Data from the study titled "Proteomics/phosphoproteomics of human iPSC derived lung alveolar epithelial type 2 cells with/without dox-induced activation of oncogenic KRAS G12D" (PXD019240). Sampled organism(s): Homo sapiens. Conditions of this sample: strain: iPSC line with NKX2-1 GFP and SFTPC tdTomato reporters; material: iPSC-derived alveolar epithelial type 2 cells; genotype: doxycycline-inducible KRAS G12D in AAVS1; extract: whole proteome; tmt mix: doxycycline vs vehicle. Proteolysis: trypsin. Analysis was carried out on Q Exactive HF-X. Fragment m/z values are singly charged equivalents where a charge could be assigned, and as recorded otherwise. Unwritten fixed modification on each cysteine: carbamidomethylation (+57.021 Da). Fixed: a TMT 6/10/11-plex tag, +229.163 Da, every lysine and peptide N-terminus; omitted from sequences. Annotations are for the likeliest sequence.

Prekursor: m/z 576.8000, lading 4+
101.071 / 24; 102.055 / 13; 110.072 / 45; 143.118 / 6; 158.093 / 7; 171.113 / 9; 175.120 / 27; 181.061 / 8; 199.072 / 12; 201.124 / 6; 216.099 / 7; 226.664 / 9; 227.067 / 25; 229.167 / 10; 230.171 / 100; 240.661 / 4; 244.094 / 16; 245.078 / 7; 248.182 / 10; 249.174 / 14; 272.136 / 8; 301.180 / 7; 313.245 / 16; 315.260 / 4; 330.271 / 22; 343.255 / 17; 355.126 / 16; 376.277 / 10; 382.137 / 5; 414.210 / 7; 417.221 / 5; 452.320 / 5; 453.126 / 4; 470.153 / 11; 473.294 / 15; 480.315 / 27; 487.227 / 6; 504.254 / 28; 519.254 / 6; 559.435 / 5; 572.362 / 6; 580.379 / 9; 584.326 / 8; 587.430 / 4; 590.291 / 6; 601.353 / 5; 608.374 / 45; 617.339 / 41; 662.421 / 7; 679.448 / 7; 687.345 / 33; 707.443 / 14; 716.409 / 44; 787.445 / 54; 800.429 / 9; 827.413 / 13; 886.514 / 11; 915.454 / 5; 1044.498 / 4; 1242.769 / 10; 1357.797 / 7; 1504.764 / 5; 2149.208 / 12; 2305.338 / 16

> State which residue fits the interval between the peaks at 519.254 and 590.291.
The two peaks differ by 71.037; this matches alanine (A), residue mass 71.037.

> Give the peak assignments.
{"Q immonium": 101.071, "E immonium": 102.055, "H immonium": 110.072, "y1-NH3": 158.093, "y1": 175.120, "whole tag": 230.171, "b2++": 240.661, "a1": 315.260, "b1": 343.255, "internal-HED": 382.137, "y3-H2O": 414.210, "a2": 452.320, "b2": 480.315, "y4": 519.254, "a3": 580.379, "y5": 590.291, "b3": 608.374, "a4": 679.448, "y6": 687.345, "b4": 707.443, "y7": 800.429, "y8": 915.454, "y9": 1044.498, "b11": 1504.764}

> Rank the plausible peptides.
LHQVVETSHEDLPASQER
Confidence in the match: 0.99

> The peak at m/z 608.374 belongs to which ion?
You are looking at b3 at m/z 608.374, which corresponds to the first 3 residues (LHQ), charge 1+.

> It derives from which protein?
Mitotic checkpoint serine/threonine-protein kinase BUB1 (BUB1, O43683), residues 300 to 317.

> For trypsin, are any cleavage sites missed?
None.

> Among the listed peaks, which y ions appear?
y1, y4, y5, y6, y7, y8 and y9.